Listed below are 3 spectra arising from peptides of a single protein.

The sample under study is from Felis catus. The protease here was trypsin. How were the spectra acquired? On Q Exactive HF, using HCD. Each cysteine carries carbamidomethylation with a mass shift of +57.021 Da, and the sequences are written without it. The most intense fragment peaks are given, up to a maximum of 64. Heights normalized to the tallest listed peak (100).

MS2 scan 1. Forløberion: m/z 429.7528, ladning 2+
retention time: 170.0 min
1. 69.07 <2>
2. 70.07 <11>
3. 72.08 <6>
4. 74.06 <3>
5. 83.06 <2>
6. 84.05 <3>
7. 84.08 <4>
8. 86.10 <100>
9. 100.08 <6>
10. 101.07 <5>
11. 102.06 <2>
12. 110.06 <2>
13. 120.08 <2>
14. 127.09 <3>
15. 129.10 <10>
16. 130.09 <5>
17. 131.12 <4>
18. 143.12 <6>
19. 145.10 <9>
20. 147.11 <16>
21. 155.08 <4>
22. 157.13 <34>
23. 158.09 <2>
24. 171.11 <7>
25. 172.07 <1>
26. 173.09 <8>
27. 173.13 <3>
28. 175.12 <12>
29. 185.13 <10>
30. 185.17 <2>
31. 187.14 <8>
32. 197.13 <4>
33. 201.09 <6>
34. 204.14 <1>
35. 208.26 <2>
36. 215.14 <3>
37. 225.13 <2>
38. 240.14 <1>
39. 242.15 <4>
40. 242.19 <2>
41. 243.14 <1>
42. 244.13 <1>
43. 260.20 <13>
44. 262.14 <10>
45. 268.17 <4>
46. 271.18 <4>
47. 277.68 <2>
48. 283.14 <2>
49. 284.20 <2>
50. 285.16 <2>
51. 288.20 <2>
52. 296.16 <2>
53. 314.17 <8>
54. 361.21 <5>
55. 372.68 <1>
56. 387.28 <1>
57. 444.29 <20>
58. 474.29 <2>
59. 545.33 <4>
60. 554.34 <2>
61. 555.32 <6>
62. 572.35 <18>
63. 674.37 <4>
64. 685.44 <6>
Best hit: ALEALVDK
Confidence: 99%
Alternatives: none in contention
Explained peaks:
m/z 72.08: immonium V
m/z 84.05: immonium E-H2O
m/z 84.08: immonium K-NH3
m/z 86.10: immonium L/I
m/z 102.06: immonium E
m/z 129.10: y1-H2O
m/z 130.09: y1-NH3
m/z 147.11: y1
m/z 157.13: a2
m/z 173.09: int. EA-CO
m/z 185.13: b2
m/z 201.09: int. EA
m/z 215.14: int. LE-CO
m/z 225.13: int. LE-H2O
m/z 243.14: int. LE
m/z 244.13: y2-H2O
m/z 262.14: y2
m/z 284.20: int. ALV
m/z 296.16: b3-H2O
m/z 314.17: b3
m/z 361.21: y3
m/z 474.29: y4
m/z 545.33: y5
m/z 674.37: y6

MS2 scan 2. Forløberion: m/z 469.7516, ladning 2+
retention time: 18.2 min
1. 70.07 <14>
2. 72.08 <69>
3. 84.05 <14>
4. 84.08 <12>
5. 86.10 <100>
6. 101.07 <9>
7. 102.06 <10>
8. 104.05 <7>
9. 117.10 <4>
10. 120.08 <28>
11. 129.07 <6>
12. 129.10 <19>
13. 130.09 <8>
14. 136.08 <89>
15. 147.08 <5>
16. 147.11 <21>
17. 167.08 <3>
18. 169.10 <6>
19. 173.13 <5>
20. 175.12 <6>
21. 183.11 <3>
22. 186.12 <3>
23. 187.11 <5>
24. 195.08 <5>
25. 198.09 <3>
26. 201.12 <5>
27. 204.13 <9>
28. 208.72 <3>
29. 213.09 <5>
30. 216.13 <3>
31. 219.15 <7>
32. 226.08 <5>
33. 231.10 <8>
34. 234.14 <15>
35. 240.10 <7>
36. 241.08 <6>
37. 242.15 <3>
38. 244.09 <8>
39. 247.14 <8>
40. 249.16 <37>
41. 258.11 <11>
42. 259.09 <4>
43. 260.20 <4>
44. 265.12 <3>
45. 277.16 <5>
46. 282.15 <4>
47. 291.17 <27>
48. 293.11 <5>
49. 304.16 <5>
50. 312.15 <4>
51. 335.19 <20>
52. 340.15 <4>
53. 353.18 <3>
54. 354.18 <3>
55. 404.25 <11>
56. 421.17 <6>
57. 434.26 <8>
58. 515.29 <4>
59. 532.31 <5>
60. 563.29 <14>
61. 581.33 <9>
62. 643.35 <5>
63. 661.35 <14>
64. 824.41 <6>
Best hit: EEVFVTSK
Confidence: 95%
Alternatives: none in contention
Explained peaks:
m/z 72.08: immonium V
m/z 84.05: immonium E-H2O
m/z 84.08: immonium K-NH3
m/z 102.06: a1
m/z 120.08: immonium F
m/z 129.10: y1-H2O
m/z 130.09: y1-NH3
m/z 147.11: y1
m/z 216.13: y2-H2O
m/z 231.10: a2
m/z 234.14: y2
m/z 241.08: b2-H2O
m/z 259.09: b2
m/z 291.17: y5^2
m/z 335.19: y3
m/z 340.15: b3-H2O
m/z 434.26: y4
m/z 581.33: y5
Probably mixed in: LYEQLSGK [z=2] - y2 204.13, b2 277.16, y4 404.25, y5 532.31, y6 661.35, y7 824.41

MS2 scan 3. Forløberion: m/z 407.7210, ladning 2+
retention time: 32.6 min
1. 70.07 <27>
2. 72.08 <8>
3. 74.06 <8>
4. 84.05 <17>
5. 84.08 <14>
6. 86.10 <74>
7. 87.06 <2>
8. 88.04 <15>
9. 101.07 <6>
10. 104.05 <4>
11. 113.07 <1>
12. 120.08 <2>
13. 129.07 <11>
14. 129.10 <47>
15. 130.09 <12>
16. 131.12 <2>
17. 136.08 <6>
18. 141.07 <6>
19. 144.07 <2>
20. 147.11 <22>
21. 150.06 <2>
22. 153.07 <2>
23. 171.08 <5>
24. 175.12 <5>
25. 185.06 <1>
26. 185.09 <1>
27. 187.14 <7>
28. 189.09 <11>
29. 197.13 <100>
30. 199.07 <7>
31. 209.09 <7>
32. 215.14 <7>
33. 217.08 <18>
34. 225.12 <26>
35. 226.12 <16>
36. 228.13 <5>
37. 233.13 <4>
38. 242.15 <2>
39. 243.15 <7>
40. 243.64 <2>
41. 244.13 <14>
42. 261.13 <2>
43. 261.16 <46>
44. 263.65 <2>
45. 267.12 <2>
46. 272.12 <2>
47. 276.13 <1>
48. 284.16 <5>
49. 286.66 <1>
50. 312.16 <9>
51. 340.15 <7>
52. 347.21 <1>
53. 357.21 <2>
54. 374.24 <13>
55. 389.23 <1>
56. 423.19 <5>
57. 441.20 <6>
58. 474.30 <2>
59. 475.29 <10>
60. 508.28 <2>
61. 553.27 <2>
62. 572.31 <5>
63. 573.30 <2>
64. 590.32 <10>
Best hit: (-17.03)-QLDTLNK
Confidence: 99%
Alternatives: none in contention
Explained peaks:
m/z 74.06: immonium T
m/z 84.05: a1
m/z 84.08: immonium K-NH3
m/z 86.10: immonium L/I
m/z 87.06: immonium N
m/z 88.04: immonium D
m/z 101.07: immonium Q
m/z 129.10: y1-H2O
m/z 130.09: y1-NH3
m/z 147.11: y1
m/z 187.14: int. TL-CO
m/z 189.09: int. DT-CO
m/z 197.13: a2
m/z 199.07: int. DT-H2O
m/z 215.14: int. TL
m/z 217.08: int. DT
m/z 225.12: b2
m/z 228.13: int. LN
m/z 243.15: y2-H2O
m/z 244.13: y2-NH3
m/z 261.16: y2
m/z 286.66: y5-H2O^2
m/z 312.16: a3
m/z 340.15: b3
m/z 357.21: y3-NH3
m/z 374.24: y3
m/z 423.19: b4-H2O
m/z 441.20: b4
m/z 475.29: y4
m/z 572.31: y5-H2O
m/z 590.32: y5

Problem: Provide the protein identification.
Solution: Aldo-keto reductase family 1 member A1 (AKR1A1, A0ABI8A098).

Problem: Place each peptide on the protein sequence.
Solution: EEVFVTSK (79-86), ALEALVDK (152-159), QLDTLNK (294-300).

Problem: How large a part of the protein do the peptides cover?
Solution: Of the 362 residues in the protein, the peptides cover 23, or 6%.